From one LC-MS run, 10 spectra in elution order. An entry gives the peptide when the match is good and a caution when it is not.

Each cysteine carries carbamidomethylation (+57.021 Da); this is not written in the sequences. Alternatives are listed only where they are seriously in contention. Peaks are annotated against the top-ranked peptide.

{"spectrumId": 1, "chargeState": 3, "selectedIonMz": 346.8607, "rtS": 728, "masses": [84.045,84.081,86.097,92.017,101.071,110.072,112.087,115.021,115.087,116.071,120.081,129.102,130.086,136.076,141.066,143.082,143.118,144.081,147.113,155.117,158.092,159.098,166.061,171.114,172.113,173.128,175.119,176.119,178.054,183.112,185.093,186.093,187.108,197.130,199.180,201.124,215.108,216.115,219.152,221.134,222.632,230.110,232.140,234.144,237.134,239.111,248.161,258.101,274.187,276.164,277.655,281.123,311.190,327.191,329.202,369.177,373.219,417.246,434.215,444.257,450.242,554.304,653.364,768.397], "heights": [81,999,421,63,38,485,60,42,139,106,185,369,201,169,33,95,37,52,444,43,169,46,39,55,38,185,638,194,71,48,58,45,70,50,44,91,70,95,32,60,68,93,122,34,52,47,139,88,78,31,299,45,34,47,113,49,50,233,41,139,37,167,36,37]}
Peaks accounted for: y1 at 175.119, y2 at 274.187, y3 at 417.246, y4 at 554.304, y4^2 at 277.655, y5^2 at 327.191, y6 at 768.397, y1-NH3 at 158.092, b2-NH3 at 183.112, b4-NH3 at 369.177, b4-NH3^2 at 185.093, Imm-K-NH3 at 84.081, Imm-H at 110.072, Imm-R-NH3 at 112.087, y1-NH3 isotope at 159.098
Leading candidate: KAADVHE(me)VR (good, 90%)

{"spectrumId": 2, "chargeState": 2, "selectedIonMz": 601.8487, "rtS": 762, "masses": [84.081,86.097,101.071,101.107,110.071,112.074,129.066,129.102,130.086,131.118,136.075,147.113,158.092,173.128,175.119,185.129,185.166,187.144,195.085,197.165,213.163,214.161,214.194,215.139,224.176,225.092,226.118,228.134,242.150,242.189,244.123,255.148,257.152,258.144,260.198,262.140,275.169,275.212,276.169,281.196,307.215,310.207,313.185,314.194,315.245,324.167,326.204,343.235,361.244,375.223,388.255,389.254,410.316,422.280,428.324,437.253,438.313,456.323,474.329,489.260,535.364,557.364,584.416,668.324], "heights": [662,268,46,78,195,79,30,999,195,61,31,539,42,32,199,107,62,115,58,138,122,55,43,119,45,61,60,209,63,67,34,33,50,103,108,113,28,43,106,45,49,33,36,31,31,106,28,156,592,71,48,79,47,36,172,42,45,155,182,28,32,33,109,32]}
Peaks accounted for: y1 at 147.113, y2 at 275.212, y3 at 422.280, y4 at 535.364, b6 at 668.324, y1-H2O at 129.102, y1-NH3 at 130.086, Imm-K-NH3 at 84.081, Imm-L/I at 86.097, Imm-K at 101.107, Imm-H at 110.071
Leading candidate: TN(deam)KSHVIFKK (speculative, 30%)

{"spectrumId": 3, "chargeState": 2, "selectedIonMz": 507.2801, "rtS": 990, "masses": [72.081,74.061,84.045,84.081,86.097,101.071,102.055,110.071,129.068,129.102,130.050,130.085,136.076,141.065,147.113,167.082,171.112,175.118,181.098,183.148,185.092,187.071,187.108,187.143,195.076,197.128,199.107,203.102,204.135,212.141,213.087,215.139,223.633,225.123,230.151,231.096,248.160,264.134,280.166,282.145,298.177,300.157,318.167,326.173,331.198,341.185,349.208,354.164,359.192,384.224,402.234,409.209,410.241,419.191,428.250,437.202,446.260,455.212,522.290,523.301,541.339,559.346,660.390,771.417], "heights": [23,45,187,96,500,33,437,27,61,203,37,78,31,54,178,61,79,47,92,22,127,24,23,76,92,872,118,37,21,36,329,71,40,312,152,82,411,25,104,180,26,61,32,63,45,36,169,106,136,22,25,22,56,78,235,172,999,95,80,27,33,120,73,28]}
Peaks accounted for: y1 at 147.113, y2 at 248.160, y3 at 349.208, y4 at 446.260, y4^2 at 223.633, y5 at 559.346, y6 at 660.390, b2 at 225.123, b3 at 354.164, b4 at 455.212, y1-H2O at 129.102, y1-NH3 at 130.085, y2-H2O at 230.151, y3-H2O at 331.198, y4-H2O at 428.250, y5-H2O at 541.339, y7-H2O at 771.417, b4-H2O at 437.202, a1 at 84.045, a2 at 197.128, a3 at 326.173, int(PT-CO) at 171.112, int(PT-H2O) at 181.098, int(TT-H2O) at 185.092, int(TL-CO) at 187.143, int(PT) at 199.107, int(TT) at 203.102, int(ET-H2O) at 213.087, int(TL) at 215.139, int(ET) at 231.096, int(PTT-H2O) at 282.145, int(PTT) at 300.157, Imm-T at 74.061, Imm-K-NH3 at 84.081, Imm-L/I at 86.097, Imm-E at 102.055
Leading candidate: E(-h2o)LETLPTTK (tentative, 50%); or ELE(-h2o)TLPTTK (speculative, 35%)
Too few site-determining ions to place the modification firmly.

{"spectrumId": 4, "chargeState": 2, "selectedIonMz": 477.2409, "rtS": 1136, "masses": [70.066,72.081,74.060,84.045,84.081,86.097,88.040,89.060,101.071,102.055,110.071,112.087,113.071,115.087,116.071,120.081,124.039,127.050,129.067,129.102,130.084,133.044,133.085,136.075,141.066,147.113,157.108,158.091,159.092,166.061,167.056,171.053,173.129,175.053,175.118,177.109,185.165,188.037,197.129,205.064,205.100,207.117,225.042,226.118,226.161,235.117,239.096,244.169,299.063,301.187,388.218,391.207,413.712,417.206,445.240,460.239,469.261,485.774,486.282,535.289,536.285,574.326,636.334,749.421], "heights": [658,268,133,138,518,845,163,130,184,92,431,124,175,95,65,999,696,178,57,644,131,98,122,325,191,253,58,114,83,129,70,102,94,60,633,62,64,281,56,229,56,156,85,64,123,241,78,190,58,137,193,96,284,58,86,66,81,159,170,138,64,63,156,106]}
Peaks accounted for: y1 at 147.113, y2 at 244.169, y3 at 301.187, y4 at 388.218, y5 at 535.289, y6 at 636.334, y7 at 749.421, b2 at 205.064, y1-H2O at 129.102, b2-CH4SO at 141.066, precursor-CH4SO^2 at 445.240, Imm-P at 70.066, Imm-T at 74.060, Imm-K-NH3 at 84.081, Imm-L/I at 86.097, Imm-F at 120.081
Leading candidate: GM(ox)LTFSGPK (good, 95%)

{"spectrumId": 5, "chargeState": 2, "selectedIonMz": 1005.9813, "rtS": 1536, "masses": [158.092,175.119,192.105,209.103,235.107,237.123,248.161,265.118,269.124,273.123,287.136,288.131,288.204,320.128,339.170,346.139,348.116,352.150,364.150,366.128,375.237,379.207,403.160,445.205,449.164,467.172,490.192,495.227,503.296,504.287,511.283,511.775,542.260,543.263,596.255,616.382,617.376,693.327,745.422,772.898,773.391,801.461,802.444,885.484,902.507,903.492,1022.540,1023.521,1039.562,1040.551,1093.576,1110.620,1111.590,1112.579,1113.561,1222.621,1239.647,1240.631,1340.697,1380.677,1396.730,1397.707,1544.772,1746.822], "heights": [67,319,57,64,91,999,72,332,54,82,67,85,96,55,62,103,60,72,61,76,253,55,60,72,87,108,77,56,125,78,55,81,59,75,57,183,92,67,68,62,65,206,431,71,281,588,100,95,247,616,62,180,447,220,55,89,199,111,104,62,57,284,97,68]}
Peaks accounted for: y1 at 175.119, y2 at 288.204, y3 at 375.237, y4 at 503.296, y5 at 616.382, y6 at 745.422, y7 at 802.444, y8 at 903.492, y9 at 1040.551, y10 at 1111.590, y11 at 1239.647, y12 at 1340.697, y13 at 1397.707, y14 at 1544.772, y14^2 at 772.898, y16 at 1746.822, b2 at 265.118, b3 at 352.150, b4 at 467.172, y1-NH3 at 158.092, y8-H2O at 885.484, y9-H2O at 1022.540, y9-NH3 at 1023.521, y9-H2O^2 at 511.775, y10-H2O at 1093.576, y11-NH3 at 1222.621, y13-NH3 at 1380.677, b4-H2O at 449.164, b11-H2O^2 at 596.255, a2 at 237.123, int(AH) at 209.103, int(GTQ-H2O) at 269.124, int(GTQ) at 287.136, int(DFG) at 320.128, int(YSD) at 366.128
Leading candidate: TYSDFGTQAHTGQ(deam)LQSIR (firm, 98%)

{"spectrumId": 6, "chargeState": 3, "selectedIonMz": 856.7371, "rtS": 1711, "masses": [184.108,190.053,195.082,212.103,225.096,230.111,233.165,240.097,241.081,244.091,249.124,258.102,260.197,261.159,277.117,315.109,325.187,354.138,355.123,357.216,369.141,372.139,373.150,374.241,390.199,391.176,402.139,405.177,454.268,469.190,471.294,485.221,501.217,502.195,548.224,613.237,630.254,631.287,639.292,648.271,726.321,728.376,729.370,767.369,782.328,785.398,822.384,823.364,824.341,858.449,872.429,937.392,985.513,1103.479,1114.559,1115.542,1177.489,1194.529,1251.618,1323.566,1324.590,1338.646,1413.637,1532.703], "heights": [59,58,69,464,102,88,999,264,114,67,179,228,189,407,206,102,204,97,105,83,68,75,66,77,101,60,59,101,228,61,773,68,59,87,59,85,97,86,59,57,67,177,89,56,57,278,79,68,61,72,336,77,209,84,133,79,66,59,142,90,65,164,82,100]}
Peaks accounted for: y2 at 260.197, y3 at 374.241, y4 at 471.294, y6 at 728.376, y7 at 785.398, y8 at 872.429, y9 at 985.513, y10 at 1114.559, y11 at 1251.618, y12 at 1338.646, y14 at 1532.703, b2 at 261.159, b3 at 390.199, y3-NH3 at 357.216, y4-NH3 at 454.268, y15-NH3^2 at 822.384, a2 at 233.165, int(PN-CO) at 184.108, int(PN) at 212.103, int(HS) at 225.096, int(EN) at 244.091, int(FE-CO) at 249.124, int(FE) at 277.117, int(GPC) at 315.109, int(PNL) at 325.187, int(SHE) at 354.138, int(FEQ) at 405.177, int(PCPN) at 469.190, int(CPNL) at 485.221
Leading candidate: IFEQENFQGHSHELSGPCPNLK (firm, 99%)

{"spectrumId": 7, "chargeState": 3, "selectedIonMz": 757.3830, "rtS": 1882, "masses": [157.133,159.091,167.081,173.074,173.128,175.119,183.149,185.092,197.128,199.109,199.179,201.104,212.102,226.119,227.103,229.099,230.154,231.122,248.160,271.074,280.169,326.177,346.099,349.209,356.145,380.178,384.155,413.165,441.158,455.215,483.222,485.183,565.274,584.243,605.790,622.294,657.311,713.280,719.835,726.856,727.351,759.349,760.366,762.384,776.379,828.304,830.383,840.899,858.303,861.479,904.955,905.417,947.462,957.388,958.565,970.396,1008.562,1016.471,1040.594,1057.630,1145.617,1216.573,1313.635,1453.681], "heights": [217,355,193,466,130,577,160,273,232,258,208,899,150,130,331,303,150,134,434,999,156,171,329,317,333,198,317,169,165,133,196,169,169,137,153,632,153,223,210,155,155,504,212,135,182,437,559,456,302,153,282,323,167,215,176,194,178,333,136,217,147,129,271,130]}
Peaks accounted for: y2 at 248.160, y3 at 349.209, b5 at 584.243, b6 at 713.280, b8 at 970.396, b12^2 at 719.835, b13^2 at 776.379, b14^2 at 840.899, y2-H2O at 230.154, b2-H2O at 229.099
Leading candidate: M(ox)VPE(-h2o)EEQELRAQLEQLTTK (speculative, 10%); or M(ox)VPEE(-h2o)EQELRAQLEQLTTK (speculative, 10%); or M(ox)VPEEE(-h2o)QELRAQLEQLTTK (speculative, 5%)
Too few site-determining ions to place the modification firmly.

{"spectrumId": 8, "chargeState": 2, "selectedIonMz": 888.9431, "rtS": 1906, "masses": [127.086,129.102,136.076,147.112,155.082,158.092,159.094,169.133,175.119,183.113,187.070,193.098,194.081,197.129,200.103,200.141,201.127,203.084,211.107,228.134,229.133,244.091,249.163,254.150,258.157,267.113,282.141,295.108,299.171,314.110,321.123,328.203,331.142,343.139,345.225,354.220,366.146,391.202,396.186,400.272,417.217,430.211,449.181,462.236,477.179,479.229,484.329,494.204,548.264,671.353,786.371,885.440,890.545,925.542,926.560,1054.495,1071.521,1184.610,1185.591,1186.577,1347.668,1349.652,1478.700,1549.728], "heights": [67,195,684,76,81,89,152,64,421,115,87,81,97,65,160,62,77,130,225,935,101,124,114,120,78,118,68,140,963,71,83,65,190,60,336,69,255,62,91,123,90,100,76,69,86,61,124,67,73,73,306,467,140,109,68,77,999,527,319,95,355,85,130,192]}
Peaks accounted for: y1 at 175.119, y3 at 345.225, y7 at 671.353, y8 at 786.371, y9 at 885.440, y10 at 1071.521, y11 at 1184.610, y12 at 1347.668, y13 at 1478.700, y14 at 1549.728, b2 at 228.134, b3 at 299.171, b4 at 430.211, y1-NH3 at 158.092, y3-NH3 at 328.203, y10-NH3 at 1054.495, b2-NH3 at 211.107, b3-NH3 at 282.141, a2 at 200.141, int(GE) at 187.070, int(QA) at 200.103, int(AM) at 203.084, int(GEG) at 244.091, int(QAM) at 331.142, int(AMY) at 366.146, int(AMYI) at 479.229, int(QAMY) at 494.204, Imm-Y at 136.076, Imm-W at 159.094
Leading candidate: VQAMYIWVDGT(-h2o)GEGLR (tentative, 40%); or VQAMYIWVDGTGE(-h2o)GLR (speculative, 35%); or VQAMYIWVD(-h2o)GTGEGLR (speculative, 10%)
Too few site-determining ions to place the modification firmly.

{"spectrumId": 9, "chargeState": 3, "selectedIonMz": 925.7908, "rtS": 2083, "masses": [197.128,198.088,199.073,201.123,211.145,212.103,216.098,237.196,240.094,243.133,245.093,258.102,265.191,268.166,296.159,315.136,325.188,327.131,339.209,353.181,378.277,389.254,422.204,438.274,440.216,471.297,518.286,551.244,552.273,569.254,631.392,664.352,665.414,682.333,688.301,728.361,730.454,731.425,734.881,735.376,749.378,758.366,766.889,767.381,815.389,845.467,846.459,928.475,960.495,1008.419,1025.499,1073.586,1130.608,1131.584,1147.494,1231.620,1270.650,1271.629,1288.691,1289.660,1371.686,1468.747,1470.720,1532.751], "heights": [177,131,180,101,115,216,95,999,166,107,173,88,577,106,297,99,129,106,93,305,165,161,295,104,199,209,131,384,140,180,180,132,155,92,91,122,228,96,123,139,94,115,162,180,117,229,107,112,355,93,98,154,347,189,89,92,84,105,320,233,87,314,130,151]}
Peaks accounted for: y3 at 389.254, y4 at 518.286, y6 at 730.454, y7 at 845.467, y8 at 960.495, y9 at 1073.586, y10 at 1130.608, y12 at 1288.691, y14 at 1532.751, y14^2 at 766.889, b2 at 243.133, y12-H2O at 1270.650, y12-NH3 at 1271.629, y14-NH3^2 at 758.366, b3-H2O at 296.159, b4-H2O at 353.181, b5-H2O at 440.216, b6-H2O at 569.254, b7-H2O at 682.333, int(AGS-H2O) at 198.088, int(AGS) at 216.098
Leading candidate: Q(deam)LAGSELEQADVPM(ox)GTGLDDVLETIR selected as M+1 (tentative, 55%); or QLAGSELEQADVPM(ox)GTGLDDVLETIR selected as M+2 (speculative, 35%)
Deamidation and a 13C precursor both add about 1 Da.

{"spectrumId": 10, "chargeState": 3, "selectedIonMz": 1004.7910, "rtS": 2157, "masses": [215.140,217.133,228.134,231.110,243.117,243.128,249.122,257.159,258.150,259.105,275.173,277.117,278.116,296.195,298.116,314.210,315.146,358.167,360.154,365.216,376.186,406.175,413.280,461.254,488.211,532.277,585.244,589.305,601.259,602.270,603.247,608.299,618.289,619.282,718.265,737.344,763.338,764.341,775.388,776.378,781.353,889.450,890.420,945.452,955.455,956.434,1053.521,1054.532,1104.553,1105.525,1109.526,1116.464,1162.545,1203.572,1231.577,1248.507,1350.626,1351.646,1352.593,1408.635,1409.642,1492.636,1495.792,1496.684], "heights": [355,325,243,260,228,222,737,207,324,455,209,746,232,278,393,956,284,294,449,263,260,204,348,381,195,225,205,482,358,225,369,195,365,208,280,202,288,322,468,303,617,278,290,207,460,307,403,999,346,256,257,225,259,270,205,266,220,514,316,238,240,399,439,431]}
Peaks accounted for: y2 at 275.173, y3 at 461.254, y5 at 589.305, y6 at 775.388, y7 at 890.420, y10 at 1248.507, y12 at 1492.636, b2 at 277.117, b3 at 376.186, b5 at 618.289, b6 at 781.353, y2-H2O at 257.159, y9-NH3 at 1116.464, b2-H2O at 259.105, b5-NH3 at 601.259, b6-H2O at 763.338, a2 at 249.122, int(PVV) at 296.195, int(WGA) at 315.146, int(DPF) at 360.154, int(QNY) at 406.175, int(PFDQ) at 488.211, int(PFDQDD) at 718.265
Leading candidate: (ac)-SFVQNYPVVSIEDPFDQDDWGAWQK (tentative, 40%)

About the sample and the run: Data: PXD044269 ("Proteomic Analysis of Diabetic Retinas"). The sample was taken from Mus musculus. The study asks how diabetes changes the retinal proteome and O-glycoproteome in mice. Retinas from streptozotocin-induced diabetic and vehicle-treated control mice were taken 12 weeks after injection and analysed by global GeLC-MS/MS proteomics, with a separate O-glycan enriched workflow. Conditions of this sample: strain: C57BL/6J; material: retina; extract: global proteome (no glycan enrichment). Enzyme used for proteolysis: trypsin. Fragmentation was carried out by HCD, with LTQ Orbitrap Velos as the instrument.